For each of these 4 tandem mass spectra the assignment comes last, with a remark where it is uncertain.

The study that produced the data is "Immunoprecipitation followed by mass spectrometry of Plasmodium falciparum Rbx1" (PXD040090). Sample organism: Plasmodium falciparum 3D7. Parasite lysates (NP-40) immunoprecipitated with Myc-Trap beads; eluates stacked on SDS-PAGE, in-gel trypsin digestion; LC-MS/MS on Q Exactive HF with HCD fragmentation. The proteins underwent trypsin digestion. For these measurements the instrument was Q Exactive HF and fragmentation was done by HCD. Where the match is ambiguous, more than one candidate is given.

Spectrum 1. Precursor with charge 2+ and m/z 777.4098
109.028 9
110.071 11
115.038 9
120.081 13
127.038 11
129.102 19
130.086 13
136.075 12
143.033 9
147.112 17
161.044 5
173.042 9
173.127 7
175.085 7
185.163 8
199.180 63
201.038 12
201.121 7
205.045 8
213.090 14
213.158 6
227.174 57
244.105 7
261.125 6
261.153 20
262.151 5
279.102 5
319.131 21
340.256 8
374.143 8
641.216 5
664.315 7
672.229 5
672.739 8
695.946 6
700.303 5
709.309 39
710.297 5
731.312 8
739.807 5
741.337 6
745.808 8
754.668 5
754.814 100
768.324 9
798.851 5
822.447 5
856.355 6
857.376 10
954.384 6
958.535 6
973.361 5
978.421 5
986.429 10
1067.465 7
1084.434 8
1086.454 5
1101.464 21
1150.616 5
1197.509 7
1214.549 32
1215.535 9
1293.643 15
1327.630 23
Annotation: 147.112 is y1+ | 261.153 is y2+ | 857.376 is y8+ | 986.429 is y9+ | 1101.464 is y10+ | 1214.549 is y11+ | 1327.630 is y12+ | 664.315 is y12++ | 227.174 is b2+ | 340.256 is b3+ | 1293.643 is b12+ | 129.102 is y1-H2O+ | 130.086 is y1-NH3+ | 1084.434 is y10-NH3+ | 1197.509 is y11-NH3+ | 199.180 is a2+
Match: ILILDEATSSLDNK and a sodium ion in place of a proton (+21.982 Da), position not fixed by the fragments
Posterior probability: 40%
Not ruled out: another sequence or form, 60%

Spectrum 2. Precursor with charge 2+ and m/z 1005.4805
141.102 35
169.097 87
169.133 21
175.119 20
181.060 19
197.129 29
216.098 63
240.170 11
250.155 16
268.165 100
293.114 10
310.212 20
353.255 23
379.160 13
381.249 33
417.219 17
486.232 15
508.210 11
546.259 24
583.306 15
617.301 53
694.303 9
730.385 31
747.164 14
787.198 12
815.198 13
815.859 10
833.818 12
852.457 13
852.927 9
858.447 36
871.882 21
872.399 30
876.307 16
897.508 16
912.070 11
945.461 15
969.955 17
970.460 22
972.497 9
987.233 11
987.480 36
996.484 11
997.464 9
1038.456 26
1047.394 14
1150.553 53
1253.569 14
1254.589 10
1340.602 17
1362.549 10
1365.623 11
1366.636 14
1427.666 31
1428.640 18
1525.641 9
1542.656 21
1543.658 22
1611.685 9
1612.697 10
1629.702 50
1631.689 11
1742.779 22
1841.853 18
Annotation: 175.119 is y1+ | 417.219 is y3+ | 546.259 is y4+ | 617.301 is y5+ | 730.385 is y6+ | 858.447 is y7+ | 987.480 is y8+ | 1150.553 is y9+ | 1365.623 is y11+ | 970.460 is y8-NH3+ | 996.484 is prec-H2O++ | 379.160 is int SQY | 1366.636 is y11+ M+1
Match: LNNM(ox)RSQYEQLAEQNR
Posterior probability: 99%
Modified residues: oxidation on M4 | Precursor error: +4.0 ppm | Explained intensity: 24% | Cleavage: one end was not made by the enzyme

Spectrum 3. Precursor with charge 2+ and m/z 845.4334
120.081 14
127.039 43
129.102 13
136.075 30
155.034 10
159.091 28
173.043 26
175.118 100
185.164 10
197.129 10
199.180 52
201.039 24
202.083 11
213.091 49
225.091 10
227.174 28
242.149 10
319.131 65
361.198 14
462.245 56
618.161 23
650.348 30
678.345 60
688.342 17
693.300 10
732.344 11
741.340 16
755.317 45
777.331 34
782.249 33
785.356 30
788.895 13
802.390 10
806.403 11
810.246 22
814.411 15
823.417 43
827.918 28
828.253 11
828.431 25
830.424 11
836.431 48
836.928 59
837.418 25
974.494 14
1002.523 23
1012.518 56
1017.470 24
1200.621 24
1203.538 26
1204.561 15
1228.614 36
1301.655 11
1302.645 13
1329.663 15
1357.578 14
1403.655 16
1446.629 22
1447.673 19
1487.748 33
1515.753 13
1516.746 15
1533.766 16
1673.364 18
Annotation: 175.118 is y1+ | 361.198 is y2+ | 462.245 is y3+ | 688.342 is y5+ | 802.390 is y6+ | 1012.518 is y8+ | 732.344 is y13++ | 788.895 is y14++ | 227.174 is b2+ | 678.345 is b7+ | 1002.523 is b10+ | 1228.614 is b12+ | 1329.663 is b13+ | 1515.753 is b14+ | 785.356 is y6-NH3+ | 1203.538 is y10-NH3+ | 199.180 is a2+ | 650.348 is a7+ | 1200.621 is a12+ | 1487.748 is a14+ | 836.431 is prec-H2O++ | 836.928 is prec-NH3++ | 159.091 is immonium W | 1516.746 is b14+ M+1
Match: ILGSVGEPINPETWR, carrying a sodium ion in place of a proton (+21.982 Da) at an undetermined site
Posterior probability: 90%

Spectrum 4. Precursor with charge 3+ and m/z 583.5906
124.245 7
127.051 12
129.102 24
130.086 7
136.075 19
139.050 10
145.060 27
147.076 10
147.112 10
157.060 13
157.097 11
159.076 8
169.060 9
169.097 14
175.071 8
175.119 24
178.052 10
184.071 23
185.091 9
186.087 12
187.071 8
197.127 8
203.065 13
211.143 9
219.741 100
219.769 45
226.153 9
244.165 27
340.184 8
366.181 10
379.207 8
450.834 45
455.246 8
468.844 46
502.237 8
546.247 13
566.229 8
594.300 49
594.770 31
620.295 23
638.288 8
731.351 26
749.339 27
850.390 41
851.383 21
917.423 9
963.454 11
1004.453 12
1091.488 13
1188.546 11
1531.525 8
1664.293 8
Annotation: 175.119 is y1+ | 379.207 is y3+ | 594.300 is y6+ | 731.351 is y7+ | 366.181 is y7++ | 917.423 is y9+ | 1004.453 is y10+ | 1091.488 is y11+ | 546.247 is y11++ | 1188.546 is y12+ | 594.770 is y12++ | 638.288 is y13++ | 145.060 is b2+ | 127.051 is b2-H2O+ | 184.071 is b3-H2O+
Match: GSGSGQSPSSGQ(deam)HGTGFGR
Posterior probability: 95%
Modified residues: deamidation on Q12 | Precursor error: -0.6 ppm | Explained intensity: 29%